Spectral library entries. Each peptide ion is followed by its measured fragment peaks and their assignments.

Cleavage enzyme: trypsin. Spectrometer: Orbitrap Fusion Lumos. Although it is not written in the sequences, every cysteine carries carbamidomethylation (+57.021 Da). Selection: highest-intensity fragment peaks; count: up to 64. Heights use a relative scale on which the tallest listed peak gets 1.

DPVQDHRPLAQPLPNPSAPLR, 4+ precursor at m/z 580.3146
101.071 , 0.012 "immonium Q"
136.075 , 0.011
155.118 , 0.012
167.081 , 0.035
175.119 , 0.029 "y1"
183.149 , 0.032 "int(PL-CO)"
184.107 , 0.022 "int(PN-CO)"
185.091 , 0.018 "a2"
193.131 , 0.012 "y3++"
211.144 , 0.012 "int(PL)"
212.103 , 0.086 "int(PN)"
213.086 , 0.017 "b2"
249.158 , 0.012
312.152 , 0.019 "b3"
368.228 , 0.025 "y3-NH3"
385.255 , 0.075 "y3"
440.215 , 0.016 "b4"
456.291 , 0.087 "y4"
473.744 , 0.014
543.324 , 0.123 "y5"
552.300 , 0.025
555.237 , 0.014 "b5"
563.302 , 0.010
622.370 , 0.028 "y6-H2O"
623.349 , 0.015 "y6-NH3"
640.376 , 0.468 "y6"
662.873 , 0.029
677.849 , 0.049 "b12++"
703.397 , 0.017
709.394 , 0.010
720.366 , 0.039
737.393 , 0.012 "y7-NH3"
754.420 , 0.044 "y7"
765.387 , 0.092
782.416 , 0.028
805.413 , 0.011
806.427 , 0.013
817.422 , 0.013
818.425 , 0.021
833.459 , 0.017 "y8-H2O"
834.448 , 0.040 "y8-NH3"
848.399 , 0.019 "b7"
851.470 , 0.299 "y8"
907.527 , 0.019
946.481 , 0.024
1014.547 , 0.023
1031.558 , 0.023
1045.553 , 0.022
1058.538 , 0.016 "b9"
1114.607 , 0.027
1129.572 , 0.098 "b10"
1129.587 , 0.017
1142.604 , 0.212
1146.602 , 0.058
1229.637 , 0.128 "a11"
1239.624 , 0.095 "b11-H2O"
1257.630 , 1.000 "b11"
1258.616 , 0.014
1352.739 , 0.075
1355.681 , 0.069
1439.769 , 0.085 "a13"
1467.767 , 0.214 "b13"
1678.863 , 0.078 "b15"
Estimated confidence: confident

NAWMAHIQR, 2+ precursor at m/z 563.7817
104.052 , 0.022 "immonium M"
110.071 , 0.063 "immonium H"
113.071 , 0.033
120.081 , 0.043
129.102 , 0.057
136.075 , 0.071
141.066 , 0.070
147.113 , 0.037
158.092 , 0.307 "a2"
159.076 , 0.028
159.091 , 0.575 "immonium W"
175.119 , 0.150 "y1"
178.211 , 0.022
181.109 , 0.022 "int(AH-CO)"
186.087 , 0.143 "b2"
192.077 , 0.023
209.103 , 0.078 "int(AH)"
221.128 , 0.149
223.155 , 0.028
225.098 , 0.024
232.075 , 0.021
234.145 , 0.049
258.123 , 0.043 "int(AW)"
265.118 , 0.032
277.163 , 0.071 "y4++"
290.133 , 0.049
290.185 , 0.031
303.177 , 0.095 "y2"
313.129 , 0.027
318.185 , 0.036
322.185 , 0.033 "int(AHI)"
327.147 , 0.029
340.143 , 0.036 "int(MAH)"
355.140 , 0.048 "b3-NH3"
372.166 , 0.291 "b3"
376.194 , 0.036
389.165 , 0.027 "int(AWM)"
416.259 , 0.124 "y3"
417.704 , 0.023
429.065 , 0.039
434.762 , 0.021
453.222 , 0.036
533.752 , 0.026
536.288 , 0.031 "y4-NH3"
546.230 , 0.025
553.319 , 0.323 "y4"
555.257 , 0.026
555.774 , 0.025
624.356 , 0.759 "y5"
699.409 , 0.037
711.306 , 0.026 "b6"
738.368 , 0.031 "y6-NH3"
755.396 , 1.000 "y6"
765.384 , 0.031
781.411 , 0.056
804.402 , 0.051
853.452 , 0.024
917.473 , 0.022
918.482 , 0.024
924.449 , 0.336 "y7-NH3"
941.475 , 0.782 "y7"
1004.492 , 0.083
1012.513 , 0.128 "y8"
1022.495 , 0.155
Estimated confidence: confident

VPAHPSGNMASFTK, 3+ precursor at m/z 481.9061
104.053 , 0.089 "immonium M"
110.071 , 0.507 "immonium H"
120.080 , 0.091 "immonium F"
129.102 , 0.085 "y1-H2O"
130.086 , 0.053 "y1-NH3"
138.066 , 0.039
141.101 , 0.022
147.112 , 0.112 "y1"
169.133 , 0.037 "a2"
181.108 , 0.031 "int(AH-CO)"
192.076 , 0.034
207.112 , 0.023
209.103 , 0.126 "int(AH)"
222.620 , 0.024
230.149 , 0.036 "y2-H2O"
235.120 , 0.060 "int(HP)"
237.097 , 0.054
248.160 , 0.159 "y2"
260.197 , 0.021
278.156 , 0.026
306.155 , 0.324 "int(PAH)"
336.157 , 0.022 "int(SFT)"
352.180 , 0.024
356.155 , 0.032 "int(PSGN)"
357.249 , 0.029
377.226 , 0.054 "a4"
382.676 , 0.023
395.227 , 0.081 "y3"
405.223 , 0.062 "b4"
490.238 , 0.021 "int(PAHPS)"
553.297 , 0.260 "y5"
590.267 , 0.031 "b12-NH3++"
629.786 , 0.028
658.341 , 0.029
661.304 , 0.232
664.809 , 0.022
684.337 , 0.077 "y6"
687.319 , 0.026
760.369 , 0.129 "b8"
774.327 , 0.024
775.320 , 0.032
792.341 , 0.073
855.401 , 0.080 "y8"
863.383 , 0.026
891.408 , 0.027 "b9"
925.411 , 0.026 "y9-NH3"
932.399 , 0.027
932.408 , 0.027
933.394 , 0.036
942.433 , 0.119 "y9"
944.539 , 0.030
950.407 , 0.034
1003.453 , 0.025
1021.481 , 0.046 "y10-H2O"
1022.464 , 0.099 "y10-NH3"
1039.484 , 1.000 "y10"
1097.481 , 0.037
1142.507 , 0.022
1158.533 , 0.190 "y11-H2O"
1176.541 , 0.178 "y11"
1309.593 , 0.028
1326.620 , 0.048 "y13-H2O"
1327.607 , 0.047 "y13-NH3"
1344.632 , 0.315 "y13"
Estimated confidence: confident

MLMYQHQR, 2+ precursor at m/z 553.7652
101.071 , 0.016 "immonium Q"
104.045 , 0.010
104.053 , 0.140 "immonium M"
110.071 , 0.038 "immonium H"
120.080 , 0.018
127.086 , 0.011
129.102 , 0.038
130.086 , 0.014
136.076 , 0.021 "immonium Y"
147.112 , 0.028
155.081 , 0.013
156.076 , 0.016
169.133 , 0.020
172.071 , 0.015
172.115 , 0.134
175.119 , 0.077 "y1"
197.128 , 0.018
217.136 , 0.692 "a2"
245.131 , 0.300 "b2"
246.181 , 0.026
267.115 , 0.062 "int(MY-CO)"
276.137 , 0.012 "y4-NH3++"
286.150 , 0.014 "y2-NH3"
292.128 , 0.018 "int(YQ)"
295.111 , 0.016 "int(MY)"
303.177 , 0.103 "y2"
331.151 , 0.014
376.171 , 0.053 "b3"
423.216 , 0.031
425.192 , 0.011
425.697 , 0.017
439.692 , 0.011
440.236 , 0.193 "y3"
513.731 , 0.014
534.241 , 0.014
545.278 , 0.014
549.240 , 0.010
550.283 , 0.022 "y4-H2O"
551.263 , 0.042 "y4-NH3"
560.232 , 0.017
568.292 , 0.226 "y4"
660.326 , 0.013
688.290 , 0.013
714.329 , 0.034 "y5-NH3"
731.356 , 0.660 "y5"
797.377 , 0.014
845.372 , 0.081 "y6-NH3"
862.397 , 1.000 "y6"
898.467 , 0.011
910.474 , 0.011
975.481 , 0.299 "y7"
1106.526 , 0.195 "p"
Estimated confidence: confident